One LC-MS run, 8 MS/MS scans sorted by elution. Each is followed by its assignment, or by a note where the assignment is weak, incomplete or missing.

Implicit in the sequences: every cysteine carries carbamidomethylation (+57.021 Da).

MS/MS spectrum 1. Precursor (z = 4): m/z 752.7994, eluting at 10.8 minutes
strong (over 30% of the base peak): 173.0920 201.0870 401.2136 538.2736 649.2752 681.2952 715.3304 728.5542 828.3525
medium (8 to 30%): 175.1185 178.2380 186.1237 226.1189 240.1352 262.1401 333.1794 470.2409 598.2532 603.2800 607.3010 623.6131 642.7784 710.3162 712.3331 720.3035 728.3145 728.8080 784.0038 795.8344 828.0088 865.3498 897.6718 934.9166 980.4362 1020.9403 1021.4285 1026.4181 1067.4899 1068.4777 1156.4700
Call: KGS[Phospho]LDS[Phospho]DNDDEKDPQHSSNATHHADK
Confidence: 90%
Annotated peaks: 186.1237 is b2 | 262.1401 is y2 | 333.1794 is y3 | 470.2409 is y4 | 607.3010 is y5 | 715.3304 is y13(2+) | 728.3145 is prec-H3PO4(4+) | 980.4362 is y9 | 1067.4899 is y10

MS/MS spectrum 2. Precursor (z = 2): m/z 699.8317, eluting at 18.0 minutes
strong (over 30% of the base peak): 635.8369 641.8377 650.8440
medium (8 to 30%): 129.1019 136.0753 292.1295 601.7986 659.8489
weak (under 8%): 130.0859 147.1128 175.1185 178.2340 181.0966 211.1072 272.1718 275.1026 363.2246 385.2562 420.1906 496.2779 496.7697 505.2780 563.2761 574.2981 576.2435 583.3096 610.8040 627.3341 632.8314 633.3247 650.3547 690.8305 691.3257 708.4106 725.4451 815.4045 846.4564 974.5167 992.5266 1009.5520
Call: YQQSS[Phospho]PSRLPR
Confidence: 85%
Also possible: YQQS[Phospho]SPSRLPR, probability 15%
Annotated peaks for the first candidate: 136.0753 is Y immonium | 175.1185 is y1 | 272.1718 is y2 | 275.1026 is b2-NH3 | 292.1295 is b2 | 363.2246 is y6(2+) | 385.2562 is y3 | 420.1906 is b3 | 505.2780 is y9-H3PO4(2+) | 576.2435 is b5-H3PO4 | 650.8440 is prec-H3PO4(2+) | 690.8305 is prec-H2O(2+) | 691.3257 is prec-H2O(2+) 13C | 708.4106 is y6-NH3 | 725.4451 is y6 | 1009.5520 is y9-H3PO4

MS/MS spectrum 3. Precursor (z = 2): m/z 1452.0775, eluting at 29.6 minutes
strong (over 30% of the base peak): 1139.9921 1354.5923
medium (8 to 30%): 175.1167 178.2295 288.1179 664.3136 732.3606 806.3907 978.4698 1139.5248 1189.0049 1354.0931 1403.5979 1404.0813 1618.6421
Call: SEAAAPHAAGGGLSS[Phospho]DEEEGTS[Phospho]SQAEAAR
Confidence: 15%
Also possible: SEAAAPHAAGGGLS[Phospho]SDEEEGTS[Phospho]SQAEAAR, probability 10%; SEAAAPHAAGGGLS[Phospho]S[Phospho]DEEEGTSSQAEAAR, probability 10%; SEAAAPHAAGGGLSSDEEEGT[Phospho]S[Phospho]SQAEAAR, probability 5%; another sequence or form, probability 60%
Annotated peaks for the first candidate: 175.1167 is y1 | 288.1179 is b3 | 664.3136 is b7 | 732.3606 is y7 | 806.3907 is b9

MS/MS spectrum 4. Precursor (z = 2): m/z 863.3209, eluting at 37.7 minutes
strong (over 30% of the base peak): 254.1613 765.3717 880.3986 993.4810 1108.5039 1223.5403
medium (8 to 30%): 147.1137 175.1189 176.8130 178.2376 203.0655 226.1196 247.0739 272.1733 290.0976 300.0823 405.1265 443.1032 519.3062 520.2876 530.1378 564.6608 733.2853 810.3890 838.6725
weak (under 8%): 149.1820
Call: RPPPAMDDLDDDSDS[Phospho]
Confidence: 85%
Also possible: RPPPAMDDLDDDS[Phospho]DS, probability 15%
Annotated peaks for the first candidate: 203.0655 is y2-H3PO4 | 247.0739 is MD internal | 254.1613 is b2 | 290.0976 is y3-H3PO4 | 405.1265 is y4-H3PO4 | 519.3062 is b5 | 765.3717 is b7 | 880.3986 is b8 | 993.4810 is b9 | 1108.5039 is b10 | 1223.5403 is b11

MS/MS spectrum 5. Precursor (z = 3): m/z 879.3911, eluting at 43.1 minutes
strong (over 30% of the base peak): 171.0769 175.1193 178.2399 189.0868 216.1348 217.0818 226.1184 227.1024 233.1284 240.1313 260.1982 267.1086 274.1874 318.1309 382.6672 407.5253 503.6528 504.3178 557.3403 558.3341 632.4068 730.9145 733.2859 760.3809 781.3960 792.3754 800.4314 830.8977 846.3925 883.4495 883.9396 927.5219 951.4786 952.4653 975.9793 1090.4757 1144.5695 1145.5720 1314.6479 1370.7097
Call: SETS[Phospho]SNPSS[Phospho]PEICPNKEKPFIK
Confidence: 45%
Also possible: SETSS[Phospho]NPSS[Phospho]PEICPNKEKPFIK, probability 25%; SETS[Phospho]SNPS[Phospho]SPEICPNKEKPFIK, probability 5%; another sequence or form, probability 25%
Annotated peaks for the first candidate: 189.0868 is a2 | 217.0818 is b2 | 260.1982 is y2 | 318.1309 is b3 | 504.3178 is y4 | 632.4068 is y5 | 800.4314 is y13(2+) | 883.9396 is y14(2+) | 975.9793 is y16(2+)

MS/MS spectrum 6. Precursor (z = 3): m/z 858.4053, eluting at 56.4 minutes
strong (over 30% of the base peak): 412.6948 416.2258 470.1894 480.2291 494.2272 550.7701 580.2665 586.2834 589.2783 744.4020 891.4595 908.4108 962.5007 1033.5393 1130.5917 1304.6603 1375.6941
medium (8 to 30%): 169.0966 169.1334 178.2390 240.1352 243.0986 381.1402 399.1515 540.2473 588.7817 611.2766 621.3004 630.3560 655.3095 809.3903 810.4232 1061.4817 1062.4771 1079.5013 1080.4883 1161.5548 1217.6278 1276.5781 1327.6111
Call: ASPQHS[Phospho]PHYLASSPAAFNTLPSGR
Confidence: 65%
Also possible: AS[Phospho]PQHSPHYLASSPAAFNTLPSGR, probability 35%
Annotated peaks for the first candidate: 169.0966 is PA internal | 240.1352 is PAA internal | 412.6948 is b8-H3PO4(2+) | 416.2258 is y4 | 494.2272 is b9-H3PO4(2+) | 550.7701 is b10-H3PO4(2+) | 586.2834 is b11-H3PO4(2+) | 630.3560 is y6 | 744.4020 is y7 | 891.4595 is y8 | 962.5007 is y9 | 1033.5393 is y10 | 1079.5013 is b20(2+) | 1130.5917 is y11 | 1217.6278 is y12 | 1304.6603 is y13 | 1375.6941 is y14

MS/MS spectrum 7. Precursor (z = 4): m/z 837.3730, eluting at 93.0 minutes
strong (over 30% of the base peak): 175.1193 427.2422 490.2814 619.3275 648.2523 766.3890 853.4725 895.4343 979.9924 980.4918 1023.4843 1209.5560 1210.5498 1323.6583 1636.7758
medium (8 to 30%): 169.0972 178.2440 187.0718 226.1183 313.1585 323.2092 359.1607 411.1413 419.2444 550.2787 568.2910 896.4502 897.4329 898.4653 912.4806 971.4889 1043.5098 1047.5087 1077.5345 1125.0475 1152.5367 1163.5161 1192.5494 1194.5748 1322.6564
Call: SRS[Phospho]PGTPAGEGSGS[Phospho]PPKWQIGEQEFEALMR
Confidence: 40%
Also possible: SRS[Phospho]PGT[Phospho]PAGEGSGSPPKWQIGEQEFEALMR, probability 15%; SRS[Phospho]PGTPAGEGS[Phospho]GSPPKWQIGEQEFEALMR, probability 10%; S[Phospho]RSPGTPAGEGSGS[Phospho]PPKWQIGEQEFEALMR, probability 10%; another sequence or form, probability 25%
Annotated peaks for the first candidate: 169.0972 is PA internal | 175.1193 is y1 | 187.0718 is GE internal | 226.1183 is PAG internal | 313.1585 is b3-H3PO4 | 323.2092 is PPK internal | 411.1413 is b3 | 419.2444 is y3 | 490.2814 is y4 | 568.2910 is b6-H3PO4 | 619.3275 is y5 | 648.2523 is b6-H2O | 766.3890 is y6 | 895.4343 is y7 | 971.4889 is y16-NH3(2+) | 979.9924 is y16(2+) | 980.4918 is y16(2+) 13C | 1023.4843 is y8 | 1152.5367 is y9 | 1209.5560 is y10 | 1210.5498 is y10 13C | 1322.6564 is y11 | 1636.7758 is y13

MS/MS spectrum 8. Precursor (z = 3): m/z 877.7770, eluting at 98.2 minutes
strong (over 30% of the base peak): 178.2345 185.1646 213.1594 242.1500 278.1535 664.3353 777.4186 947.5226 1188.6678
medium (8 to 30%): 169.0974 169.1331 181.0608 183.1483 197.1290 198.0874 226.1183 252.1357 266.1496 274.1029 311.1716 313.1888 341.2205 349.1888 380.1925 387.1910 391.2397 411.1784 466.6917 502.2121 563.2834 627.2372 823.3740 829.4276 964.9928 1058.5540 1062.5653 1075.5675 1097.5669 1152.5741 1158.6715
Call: VLQS[Phospho]PVSSEDHAILQAVLTGDLMK
Confidence: 90%
Also possible: VLQSPVS[Phospho]SEDHAILQAVLTGDLMK, probability 5%
Annotated peaks for the first candidate: 169.1331 is PV-CO internal | 185.1646 is a2 | 197.1290 is PV internal | 213.1594 is b2 | 242.1500 is LQ internal | 274.1029 is TGD internal | 278.1535 is y2 | 313.1888 is LQA internal | 341.2205 is b3 | 387.1910 is LTGD internal | 391.2397 is y3 | 563.2834 is y5 | 664.3353 is y6 | 777.4186 is y7 | 829.4276 is b16-H3PO4(2+) | 947.5226 is y9 | 1058.5540 is y10-NH3 | 1062.5653 is y20(2+) | 1075.5675 is y10 | 1188.6678 is y11

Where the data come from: The sample was sourced from Mus musculus. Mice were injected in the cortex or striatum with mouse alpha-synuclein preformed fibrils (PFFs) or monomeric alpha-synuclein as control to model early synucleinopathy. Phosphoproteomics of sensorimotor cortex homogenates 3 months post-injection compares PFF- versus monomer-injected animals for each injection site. Experimental condition: strain: C57; material: sensorimotor cortex homogenate; treatment: monomeric alpha-synuclein (control); time: 3 months post-injection; extract: phosphopeptide enrichment (PolyMAC). Protease for the digest: trypsin. MS/MS on Orbitrap Fusion Lumos, fragmentation by HCD.